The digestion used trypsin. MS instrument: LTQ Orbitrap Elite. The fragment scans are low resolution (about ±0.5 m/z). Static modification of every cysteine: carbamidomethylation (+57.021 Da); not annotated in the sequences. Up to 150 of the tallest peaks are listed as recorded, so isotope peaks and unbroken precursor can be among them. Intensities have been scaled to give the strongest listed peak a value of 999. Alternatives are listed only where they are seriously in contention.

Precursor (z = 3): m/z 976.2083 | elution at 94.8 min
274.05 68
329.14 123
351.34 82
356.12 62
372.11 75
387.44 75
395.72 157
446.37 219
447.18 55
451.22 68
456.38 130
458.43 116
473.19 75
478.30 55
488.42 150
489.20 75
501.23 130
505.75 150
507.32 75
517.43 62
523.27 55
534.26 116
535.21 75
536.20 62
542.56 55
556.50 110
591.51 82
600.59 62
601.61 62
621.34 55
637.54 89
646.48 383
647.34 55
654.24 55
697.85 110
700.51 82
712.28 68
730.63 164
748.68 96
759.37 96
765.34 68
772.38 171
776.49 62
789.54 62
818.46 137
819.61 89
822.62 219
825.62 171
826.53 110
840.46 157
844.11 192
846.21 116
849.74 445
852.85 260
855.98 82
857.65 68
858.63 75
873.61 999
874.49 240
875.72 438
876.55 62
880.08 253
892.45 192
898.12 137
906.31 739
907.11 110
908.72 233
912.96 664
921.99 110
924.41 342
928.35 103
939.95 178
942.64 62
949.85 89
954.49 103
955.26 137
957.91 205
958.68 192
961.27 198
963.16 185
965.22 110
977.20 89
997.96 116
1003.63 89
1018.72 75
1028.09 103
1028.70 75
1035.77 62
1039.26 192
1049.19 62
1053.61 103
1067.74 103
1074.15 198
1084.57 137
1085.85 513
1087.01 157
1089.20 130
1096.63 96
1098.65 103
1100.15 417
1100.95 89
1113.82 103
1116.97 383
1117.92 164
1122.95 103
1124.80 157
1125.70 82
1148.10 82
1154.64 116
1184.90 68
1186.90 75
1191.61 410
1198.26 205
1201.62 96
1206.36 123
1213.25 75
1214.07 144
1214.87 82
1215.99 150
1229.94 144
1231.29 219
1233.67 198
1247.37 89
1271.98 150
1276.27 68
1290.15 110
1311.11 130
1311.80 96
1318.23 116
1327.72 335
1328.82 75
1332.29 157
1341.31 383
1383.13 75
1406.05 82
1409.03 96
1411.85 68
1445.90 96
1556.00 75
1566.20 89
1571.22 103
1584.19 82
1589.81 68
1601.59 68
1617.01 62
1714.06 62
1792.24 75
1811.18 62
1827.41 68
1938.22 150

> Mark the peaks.
y4 (446.37), y5 +A (517.43), y6 +E (646.48), y7 +L (759.37), y8 +N (873.61), y10 +IV (1085.85), y12 +NQ (1327.72), y16 (1811.18), y16++ (906.31), b6 (730.63), b8 +IC (1003.63), b9 +L (1116.97), b11++ +PW (700.51), b18++ (1084.57), b23++ (1341.31), y10-H2O (1067.74), b7-H2O (825.62), b9-H2O (1098.65), b17-H2O++ (1018.72), b15-H2O++ or b15-NH3++ (912.96), y4 isotope (447.18), y6 isotope (647.34), b7-H2O isotope (826.53), y8 isotope (874.49), y10 isotope (1087.01), b9 isotope (1117.92), y12 isotope (1328.82)

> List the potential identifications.
ELKPYVICLPWTVNQIVNLEASLVK (confidence 0.99)

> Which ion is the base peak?
That peak, m/z 873.61, is y8: the last 8 residues (NLEASLVK), charge 1+.

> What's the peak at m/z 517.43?
The signal at m/z 517.43 corresponds to y5, namely the last 5 residues (ASLVK), charge 1+.

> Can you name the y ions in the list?
y4, y5, y6, y7, y8, y10, y12 and y16.

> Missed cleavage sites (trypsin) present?
There are none.